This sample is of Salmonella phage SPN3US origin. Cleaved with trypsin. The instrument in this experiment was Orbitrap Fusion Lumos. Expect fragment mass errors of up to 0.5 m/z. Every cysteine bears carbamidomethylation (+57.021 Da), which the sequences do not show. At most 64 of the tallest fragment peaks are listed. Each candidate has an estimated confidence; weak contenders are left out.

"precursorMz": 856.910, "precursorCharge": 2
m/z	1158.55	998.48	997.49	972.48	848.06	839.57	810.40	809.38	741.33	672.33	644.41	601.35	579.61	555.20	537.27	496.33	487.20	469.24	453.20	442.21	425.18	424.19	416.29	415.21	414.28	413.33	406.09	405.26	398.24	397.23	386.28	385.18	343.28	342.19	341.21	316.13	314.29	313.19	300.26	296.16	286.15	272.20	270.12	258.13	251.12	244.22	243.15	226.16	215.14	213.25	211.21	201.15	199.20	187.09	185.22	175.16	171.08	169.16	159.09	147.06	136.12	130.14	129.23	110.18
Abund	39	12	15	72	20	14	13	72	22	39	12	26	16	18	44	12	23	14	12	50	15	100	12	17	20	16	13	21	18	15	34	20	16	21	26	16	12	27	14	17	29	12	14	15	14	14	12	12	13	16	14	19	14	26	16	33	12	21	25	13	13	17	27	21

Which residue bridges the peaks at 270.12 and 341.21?
Observed difference: 71.09. Matching residue: alanine (A). Residue mass: 71.04.

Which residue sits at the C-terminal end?
R, arginine.

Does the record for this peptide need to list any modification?
Yes. Reportable: cyclisation to pyroglutamate on the N-terminus.

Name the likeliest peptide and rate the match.
(pyro)-QSAATLWYHANTPNR
Chance of being right: 99%

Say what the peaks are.
110.18 imm(H), 136.12 imm(Y), 159.09 imm(W), 171.08 a2, 175.16 y1, 199.20 b2, 270.12 b3, 272.20 y2-NH3, 313.19 a4, 341.21 b4, 386.28 y3, 405.26 y7²⁺, 414.28 a5, 424.19 b5-H2O, 442.21 b5, 469.24 y4-H2O, 487.20 y4, 537.27 b6-H2O, 555.20 b6, 601.35 y5, 672.33 y6, 741.33 b7, 809.38 y7, 810.40 y7 13C, 848.06 precursor-H2O²⁺, 972.48 y8, 1158.55 y9

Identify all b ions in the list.
b2, b3, b4, b5, b6 and b7.

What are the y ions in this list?
y1, y3, y4, y5, y6, y7, y8 and y9.

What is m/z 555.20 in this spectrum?
m/z 555.20 represents b6, namely the first 6 residues (QSAATL), charge 1+.

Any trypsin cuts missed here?
Zero missed sites.